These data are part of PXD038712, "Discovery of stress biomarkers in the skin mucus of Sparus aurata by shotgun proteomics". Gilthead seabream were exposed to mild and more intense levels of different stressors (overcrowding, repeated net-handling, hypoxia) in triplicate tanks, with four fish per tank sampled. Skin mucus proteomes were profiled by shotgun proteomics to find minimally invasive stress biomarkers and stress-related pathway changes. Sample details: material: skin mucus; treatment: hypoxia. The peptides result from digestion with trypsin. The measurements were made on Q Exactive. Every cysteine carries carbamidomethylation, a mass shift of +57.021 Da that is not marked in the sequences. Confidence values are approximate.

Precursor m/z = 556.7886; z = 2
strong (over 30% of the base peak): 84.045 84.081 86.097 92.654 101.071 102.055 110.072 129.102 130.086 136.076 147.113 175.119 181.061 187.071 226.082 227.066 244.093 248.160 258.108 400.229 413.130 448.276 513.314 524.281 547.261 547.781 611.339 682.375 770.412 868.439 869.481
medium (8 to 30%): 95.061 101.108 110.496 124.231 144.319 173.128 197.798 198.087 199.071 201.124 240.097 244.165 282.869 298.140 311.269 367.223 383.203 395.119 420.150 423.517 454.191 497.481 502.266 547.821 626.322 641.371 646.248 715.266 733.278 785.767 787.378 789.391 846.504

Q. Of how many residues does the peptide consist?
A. It has 9 residues.

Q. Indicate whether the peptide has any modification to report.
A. The answer is no.

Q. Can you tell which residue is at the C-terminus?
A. It is arginine (R).

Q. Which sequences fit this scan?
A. {"QDVEQLPQR": "99%"}

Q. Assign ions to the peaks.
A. 175.119 = y1, 400.229 = y3, 513.314 = y4, 641.371 = y5, 770.412 = y6, 869.481 = y7, 244.093 = b2, 383.203 = y3-NH3, 226.082 = b2-H2O, 227.066 = b2-NH3, 454.191 = b4-H2O, 101.071 = a1, 547.781 = p-H2O 2+, 84.045 = immonium E-H2O, 86.097 = immonium L/I, 102.055 = immonium E